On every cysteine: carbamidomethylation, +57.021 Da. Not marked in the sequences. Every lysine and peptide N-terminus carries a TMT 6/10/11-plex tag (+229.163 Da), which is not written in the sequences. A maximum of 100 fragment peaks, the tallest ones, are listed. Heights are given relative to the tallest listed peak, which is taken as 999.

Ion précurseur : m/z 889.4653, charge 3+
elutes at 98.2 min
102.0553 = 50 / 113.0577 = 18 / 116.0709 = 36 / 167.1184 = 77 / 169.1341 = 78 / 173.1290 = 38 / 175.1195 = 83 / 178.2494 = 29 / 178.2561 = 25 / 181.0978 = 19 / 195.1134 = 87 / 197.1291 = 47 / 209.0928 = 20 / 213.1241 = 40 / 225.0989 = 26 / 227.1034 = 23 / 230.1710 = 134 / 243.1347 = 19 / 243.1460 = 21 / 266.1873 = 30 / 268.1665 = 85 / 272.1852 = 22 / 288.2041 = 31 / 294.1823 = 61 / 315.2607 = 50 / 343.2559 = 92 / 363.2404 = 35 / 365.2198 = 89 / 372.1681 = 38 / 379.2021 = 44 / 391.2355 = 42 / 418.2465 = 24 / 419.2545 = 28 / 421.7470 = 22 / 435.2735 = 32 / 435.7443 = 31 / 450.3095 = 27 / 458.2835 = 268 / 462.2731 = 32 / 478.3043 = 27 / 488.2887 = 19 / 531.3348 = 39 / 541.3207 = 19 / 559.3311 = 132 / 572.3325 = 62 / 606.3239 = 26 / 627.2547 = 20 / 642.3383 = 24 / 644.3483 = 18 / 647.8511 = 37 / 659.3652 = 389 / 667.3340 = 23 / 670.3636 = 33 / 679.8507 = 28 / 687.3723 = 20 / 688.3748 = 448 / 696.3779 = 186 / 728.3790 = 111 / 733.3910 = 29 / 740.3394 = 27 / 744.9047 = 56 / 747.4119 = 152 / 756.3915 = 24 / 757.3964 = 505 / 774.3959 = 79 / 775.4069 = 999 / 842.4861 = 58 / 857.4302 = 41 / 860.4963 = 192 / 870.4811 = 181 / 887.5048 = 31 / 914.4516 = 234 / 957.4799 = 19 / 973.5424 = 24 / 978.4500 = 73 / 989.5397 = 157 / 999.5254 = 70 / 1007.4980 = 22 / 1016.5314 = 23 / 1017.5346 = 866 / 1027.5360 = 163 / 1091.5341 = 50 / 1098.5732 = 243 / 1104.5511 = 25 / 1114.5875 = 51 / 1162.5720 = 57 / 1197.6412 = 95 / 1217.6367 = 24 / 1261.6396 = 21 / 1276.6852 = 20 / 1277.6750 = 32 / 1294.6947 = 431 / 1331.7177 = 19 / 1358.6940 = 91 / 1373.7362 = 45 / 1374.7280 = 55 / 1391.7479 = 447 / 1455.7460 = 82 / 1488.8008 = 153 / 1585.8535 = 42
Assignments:
- y1 +R, 175.1195
- y2 +I, 288.2041
- y3 +F, 435.2735
- y4 +H, 572.3325
- y5 +S, 659.3652
- y6 +D, 774.3959
- y8 +GM[Oxidation], 978.4500
- y9 +L, 1091.5341
- y10 +A, 1162.5720
- y11 +V, 1261.6396
- y12 +P, 1358.6940
- y12^2+, 679.8507
- y13 +P, 1455.7460
- y13^2+, 728.3790
- b1 +L, 343.2559
- b2 +D, 458.2835
- b3 +T, 559.3311
- b4 +E, 688.3748
- b5 +S, 775.4069
- b7 +IE, 1017.5346
- b8 +P, 1114.5875
- y3-NH3, 418.2465
- y5-NH3, 642.3383
- y7-CH4SO, 857.4302
- y8-CH4SO, 914.4516
- y9-CH4SO, 1027.5360
- y10-CH4SO, 1098.5732
- y11-CH4SO, 1197.6412
- y12-CH4SO, 1294.6947
- y12-CH4SO^2+, 647.8511
- y13-CH4SO, 1391.7479
- y13-CH4SO^2+, 696.3779
- y14-CH4SO, 1488.8008
- y15-CH4SO, 1585.8535
- b3-H2O, 541.3207
- b4-H2O, 670.3636
- b5-H2O, 757.3964
- b6-H2O, 870.4811
- b7-H2O, 999.5254
- a1, 315.2607
- a3, 531.3348
- a5, 747.4119
- a7, 989.5397
- internal PP-CO, 167.1184
- internal PV-CO, 169.1341
- internal PP, 195.1134
- internal PV, 197.1291
- internal EP-H2O, 209.0928
- internal SH, 225.0989
- internal EP, 227.1034
- internal IE, 243.1347
- internal PVA, 268.1665
- internal PPV, 294.1823
- internal PPVA, 365.2198
- internal SHF, 372.1681
- internal PPPV, 391.2355
- internal PPPVA, 462.2731
- internal PPVAL, 478.3043
- internal PPPPV, 488.2887
- imm. E, 102.0553
- tag ion, 230.1710
Best match: LDTESIEPPPPVALGM[Oxidation]DSHFIR 0.99
Mods: oxidation on M16
Formula: C116[13C]4H189N28[15N]O37S
Error: +4.4 ppm
Organism: Desulfitobacterium hafniense
Precursor neutral mass: 2665.374 Da

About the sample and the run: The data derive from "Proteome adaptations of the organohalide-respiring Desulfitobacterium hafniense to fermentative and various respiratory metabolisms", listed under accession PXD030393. The sample derives from Desulfitobacterium hafniense DCB-2. Sample conditions: strain: DCB-2; material: cells; extract: OFF-Gel peptide fraction; fraction: 01. Peptides were generated by digestion with trypsin. The mass spectrometer used was Orbitrap Fusion Lumos, with HCD as the fragmentation method.